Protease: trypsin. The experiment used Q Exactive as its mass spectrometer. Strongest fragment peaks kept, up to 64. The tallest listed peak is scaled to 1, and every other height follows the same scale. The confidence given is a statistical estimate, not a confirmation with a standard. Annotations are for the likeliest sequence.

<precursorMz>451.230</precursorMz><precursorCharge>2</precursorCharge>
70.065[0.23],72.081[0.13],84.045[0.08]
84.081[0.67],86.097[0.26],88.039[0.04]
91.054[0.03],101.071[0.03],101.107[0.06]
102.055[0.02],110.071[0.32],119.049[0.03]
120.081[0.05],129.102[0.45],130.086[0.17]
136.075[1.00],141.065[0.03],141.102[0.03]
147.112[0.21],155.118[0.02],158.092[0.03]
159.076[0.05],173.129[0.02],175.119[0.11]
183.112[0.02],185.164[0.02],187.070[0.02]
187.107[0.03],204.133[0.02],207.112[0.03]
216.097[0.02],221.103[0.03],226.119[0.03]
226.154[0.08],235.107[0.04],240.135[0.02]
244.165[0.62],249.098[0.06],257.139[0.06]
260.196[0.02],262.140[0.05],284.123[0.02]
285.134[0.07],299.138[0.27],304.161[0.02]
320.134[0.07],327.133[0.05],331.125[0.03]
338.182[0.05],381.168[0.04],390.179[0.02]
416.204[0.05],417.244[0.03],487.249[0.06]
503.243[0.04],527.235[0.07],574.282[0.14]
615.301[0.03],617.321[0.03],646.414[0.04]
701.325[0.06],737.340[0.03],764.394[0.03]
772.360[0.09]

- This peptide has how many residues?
  A total of 7 residues.

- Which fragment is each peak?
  [(147.112, "y1+ +K"), (262.140, "y2+ +D"), (617.321, "y5+ +NQL"), (764.394, "y6+ +F"), (285.134, "b2+ +HF"), (527.235, "b4+ +NQ"), (129.102, "y1-H2O+"), (130.086, "y1-NH3+"), (381.168, "b3-H2O+"), (737.340, "b6-H2O+"), (257.139, "a2+"), (390.179, "int. FNQ"), (84.045, "immonium Q-NH3"), (84.081, "immonium K-NH3"), (86.097, "immonium L/I"), (88.039, "immonium D"), (101.071, "immonium Q"), (101.107, "immonium K"), (110.071, "immonium H"), (120.081, "immonium F")]

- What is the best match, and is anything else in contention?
  HFNQLDK (prob. 99%)

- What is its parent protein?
  Solute carrier family 12 member 9 (MEDL_60315, A0A8S3UWA3), residues 742 to 748.

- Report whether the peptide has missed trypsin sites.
  No.

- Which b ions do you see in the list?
  b2 and b4.